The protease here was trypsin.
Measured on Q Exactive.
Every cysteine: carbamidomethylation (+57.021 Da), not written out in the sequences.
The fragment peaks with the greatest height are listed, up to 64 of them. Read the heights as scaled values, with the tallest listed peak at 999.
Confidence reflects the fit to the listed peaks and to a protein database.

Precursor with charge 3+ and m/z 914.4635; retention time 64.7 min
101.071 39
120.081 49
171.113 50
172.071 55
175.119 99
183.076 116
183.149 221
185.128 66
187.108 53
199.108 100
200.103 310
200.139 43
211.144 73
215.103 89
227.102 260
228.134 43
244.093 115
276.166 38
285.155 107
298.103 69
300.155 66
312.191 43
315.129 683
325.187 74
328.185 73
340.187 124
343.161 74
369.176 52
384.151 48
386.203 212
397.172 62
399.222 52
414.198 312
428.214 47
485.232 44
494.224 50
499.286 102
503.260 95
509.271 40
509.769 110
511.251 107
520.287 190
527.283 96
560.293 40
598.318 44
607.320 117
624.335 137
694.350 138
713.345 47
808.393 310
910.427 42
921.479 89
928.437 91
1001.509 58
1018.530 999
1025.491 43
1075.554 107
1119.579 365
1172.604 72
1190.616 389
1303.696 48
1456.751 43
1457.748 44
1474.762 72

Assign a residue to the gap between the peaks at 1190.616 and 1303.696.
Peak-to-peak difference 113.080; matches leucine or isoleucine (L/I), residue mass 113.084.

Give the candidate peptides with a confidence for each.
* AQDVIAN[Deamidated]GGTPEIGNLATPINSSPFTR: 98%

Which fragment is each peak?
imm(Q) at 101.071; imm(F) at 120.081; internal IG at 171.113; internal GN at 172.071; y1 at 175.119; b2-NH3 at 183.076; internal PI-CO at 183.149; internal IA at 185.128; internal DV-CO at 187.108; internal TP at 199.108; b2 at 200.103; internal NL-CO at 200.139; internal PI at 211.144; internal DV at 215.103; internal PE at 227.102; internal NL at 228.134; internal QD at 244.093; y2 at 276.166; internal IGN at 285.155; b3-NH3 at 298.103; internal IAN[Deamidated] at 300.155; internal TPI at 312.191; b3 at 315.129; internal PIN at 325.187; internal DVI at 328.185; internal PEI at 340.187; internal QDV at 343.161; a4 at 386.203; b4-NH3 at 397.172; internal DVIA at 399.222; b4 at 414.198; a5 at 499.286; y4-NH3 at 503.260; b5-H2O at 509.271; y9(2+) at 509.769; internal PEIGN at 511.251; y4 at 520.287; b5 at 527.283; y10(2+) at 560.293; b6 at 598.318; y5 at 607.320; internal PEIGNL at 624.335; y6 at 694.350; b7 at 713.345; y7 at 808.393; b10-H2O at 910.427; y8 at 921.479; b10 at 928.437; y9-NH3 at 1001.509; y9 at 1018.530; b11 at 1025.491; y10 at 1119.579; y11-H2O at 1172.604; y11 at 1190.616; y12 at 1303.696; y14-H2O at 1456.751; y14-NH3 at 1457.748; y14 at 1474.762

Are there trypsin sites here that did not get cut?
None present.